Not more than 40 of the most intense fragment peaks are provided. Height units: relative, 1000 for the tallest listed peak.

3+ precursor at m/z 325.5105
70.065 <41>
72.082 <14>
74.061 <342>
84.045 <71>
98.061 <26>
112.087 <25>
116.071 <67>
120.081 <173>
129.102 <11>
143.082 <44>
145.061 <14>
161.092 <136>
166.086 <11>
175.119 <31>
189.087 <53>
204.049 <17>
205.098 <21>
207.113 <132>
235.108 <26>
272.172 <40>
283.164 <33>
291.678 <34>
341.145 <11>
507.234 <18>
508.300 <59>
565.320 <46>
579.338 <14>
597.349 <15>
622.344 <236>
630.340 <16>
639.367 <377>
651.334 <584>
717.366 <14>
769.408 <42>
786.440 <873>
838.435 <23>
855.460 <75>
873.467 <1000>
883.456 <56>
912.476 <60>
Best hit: TSFGGPRPR
Match confidence: 99%
PTMs: none | Calculated monoisotopic mass: 973.5094 Da | Matched intensity: 78% | Bonds covered: 6 of 8 | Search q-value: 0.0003 | Source protein: Helicase SRCAP (SRCAP, Q6ZRS2) | Location: 1865-1873 | Taxon: Homo sapiens | Stretches of unproven order: G5-R7
Ion assignments: immonium P (70.065), a1 (74.061), immonium R-NH3 (112.087), immonium F (120.081), a2 (161.092), y1 (175.119), b2 (189.087), internal FG (205.098), internal SF-CO (207.113), internal SF (235.108), y2 (272.172), y5-NH3++ (283.164), y5++ (291.678), y4-NH3 (508.300), y5-NH3 (565.320), y6-NH3 (622.344), y6 (639.367), y7-NH3 (769.408), y7 (786.440), y8-H2O (855.460), y8 (873.467)

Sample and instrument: Sample organism: Homo sapiens. Sample conditions: extract: MHC class I immunoprecipitated peptides. The workflow contained no protease digestion step. MS instrument: orbitrap.